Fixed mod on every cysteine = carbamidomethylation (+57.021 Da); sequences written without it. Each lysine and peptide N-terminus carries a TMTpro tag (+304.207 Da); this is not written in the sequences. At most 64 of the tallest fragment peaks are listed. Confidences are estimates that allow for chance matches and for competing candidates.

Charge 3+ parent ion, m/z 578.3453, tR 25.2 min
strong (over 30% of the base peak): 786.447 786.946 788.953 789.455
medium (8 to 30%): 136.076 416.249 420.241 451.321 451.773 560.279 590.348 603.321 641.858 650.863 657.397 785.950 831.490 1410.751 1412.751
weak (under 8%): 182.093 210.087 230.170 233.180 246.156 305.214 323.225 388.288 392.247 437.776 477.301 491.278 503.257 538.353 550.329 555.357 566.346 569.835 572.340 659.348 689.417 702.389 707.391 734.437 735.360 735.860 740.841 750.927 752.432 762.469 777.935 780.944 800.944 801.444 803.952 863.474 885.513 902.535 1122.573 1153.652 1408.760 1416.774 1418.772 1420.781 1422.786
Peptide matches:
  DAVVGRPPADK [99%]
Modifications: only the fixed ones | Chemical formula: C64[13C]14H131N17[15N]4O22 | Theoretical neutral mass: 1732.0129 Da | Error: +0.7 ppm | Share of listed intensity explained: 27% | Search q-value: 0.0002 | Source protein: Atlastin-3 (Atl3, Q91YH5) | Position in protein: 528-538 | Neutral mass: 1732.014 Da
Peaks accounted for: y1 451.321 | y2 566.346 | y4 734.437 | y5 831.490 | y5^2+ 416.249 | y8^2+ 572.340 | y10^2+ 657.397 | b1 420.241 | b2 491.278 | b3 590.348 | b4 689.417 | b6 902.535 | b6^2+ 451.773 | b10^2+ 641.858 | b6-17 885.513 | a1 392.247 | tag ion 305.214

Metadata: Species sampled: Mus musculus. Cleaved with trypsin. Which fragmentation method? HCD.